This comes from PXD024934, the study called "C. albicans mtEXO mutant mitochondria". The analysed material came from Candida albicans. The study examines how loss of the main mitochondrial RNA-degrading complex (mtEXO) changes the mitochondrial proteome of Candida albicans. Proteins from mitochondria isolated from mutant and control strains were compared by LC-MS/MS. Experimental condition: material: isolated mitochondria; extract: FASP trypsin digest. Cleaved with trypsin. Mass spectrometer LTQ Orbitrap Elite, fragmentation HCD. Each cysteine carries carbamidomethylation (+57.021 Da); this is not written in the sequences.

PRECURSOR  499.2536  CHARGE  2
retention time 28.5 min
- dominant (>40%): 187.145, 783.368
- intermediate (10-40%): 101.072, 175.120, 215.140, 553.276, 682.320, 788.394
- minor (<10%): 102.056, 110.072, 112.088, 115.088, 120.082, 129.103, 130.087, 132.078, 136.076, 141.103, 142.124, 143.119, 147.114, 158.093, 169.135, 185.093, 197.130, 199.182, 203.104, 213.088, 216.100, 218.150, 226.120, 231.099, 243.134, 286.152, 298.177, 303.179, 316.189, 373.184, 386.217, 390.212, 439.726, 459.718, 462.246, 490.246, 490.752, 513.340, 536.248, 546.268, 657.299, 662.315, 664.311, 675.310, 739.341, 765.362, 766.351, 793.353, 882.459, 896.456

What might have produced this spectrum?
TLTEYSQR
P(correct): 99%
Alternatives: none in contention

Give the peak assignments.
175.120 [y1], 303.179 [y2], 390.212 [y3], 553.276 [y4], 682.320 [y5], 783.368 [y6], 896.456 [y7], 215.140 [b2], 316.189 [b3], 158.093 [y1-NH3], 286.152 [y2-NH3], 373.184 [y3-NH3], 536.248 [y4-NH3], 664.311 [y5-H2O], 765.362 [y6-H2O], 439.726 [y7-H2O^2], 197.130 [b2-H2O], 298.177 [b3-H2O], 187.145 [a2], 490.246 [prec-H2O^2], 203.104 [int TE-CO], 213.088 [int TE-H2O], 216.100 [int SQ], 231.099 [int TE], 101.072 [Imm-Q], 102.056 [Imm-E], 112.088 [Imm-R-NH3], 136.076 [Imm-Y], 490.752 [prec-H2O^2 13C]

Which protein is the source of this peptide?
Large ribosomal subunit protein mL43 (MRPL51, Q5A3J1), residues 97 to 104.

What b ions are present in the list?
b2 and b3.

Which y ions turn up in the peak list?
y1, y2, y3, y4, y5, y6 and y7.

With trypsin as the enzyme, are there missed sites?
Zero missed sites.